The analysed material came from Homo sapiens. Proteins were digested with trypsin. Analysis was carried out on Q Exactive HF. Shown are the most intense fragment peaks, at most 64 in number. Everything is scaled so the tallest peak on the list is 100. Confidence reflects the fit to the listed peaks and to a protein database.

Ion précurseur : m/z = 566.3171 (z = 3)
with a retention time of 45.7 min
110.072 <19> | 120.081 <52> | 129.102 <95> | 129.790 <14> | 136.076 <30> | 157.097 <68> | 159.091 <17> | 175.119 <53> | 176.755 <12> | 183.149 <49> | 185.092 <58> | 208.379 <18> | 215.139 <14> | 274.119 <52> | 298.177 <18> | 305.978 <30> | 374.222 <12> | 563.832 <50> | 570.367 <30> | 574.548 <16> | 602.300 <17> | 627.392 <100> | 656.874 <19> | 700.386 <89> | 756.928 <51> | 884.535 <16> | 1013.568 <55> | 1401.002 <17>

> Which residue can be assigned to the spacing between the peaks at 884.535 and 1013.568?
Gap: 129.033 | Match: glutamate (E) | Residue mass: 129.043

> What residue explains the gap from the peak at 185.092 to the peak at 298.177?
gap=113.085; residue=leucine or isoleucine (L/I); residue mass=113.084

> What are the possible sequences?
SPLSWIEEKGPGLKR - 99%

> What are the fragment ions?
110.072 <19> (n/a) | 120.081 <52> (n/a) | 129.102 <95> (n/a) | 129.790 <14> (n/a) | 136.076 <30> (n/a) | 157.097 <68> (a2) | 159.091 <17> (immonium W) | 175.119 <53> (y1) | 176.755 <12> (n/a) | 183.149 <49> (n/a) | 185.092 <58> (b2) | 208.379 <18> (n/a) | 215.139 <14> (n/a) | 274.119 <52> (int(SW)) | 298.177 <18> (b3) | 305.978 <30> (n/a) | 374.222 <12> (n/a) | 563.832 <50> (y10²⁺) | 570.367 <30> (y5) | 574.548 <16> (n/a) | 602.300 <17> (n/a) | 627.392 <100> (y6) | 656.874 <19> (y11²⁺) | 700.386 <89> (y12²⁺) | 756.928 <51> (y13²⁺) | 884.535 <16> (y8) | 1013.568 <55> (y9) | 1401.002 <17> (n/a)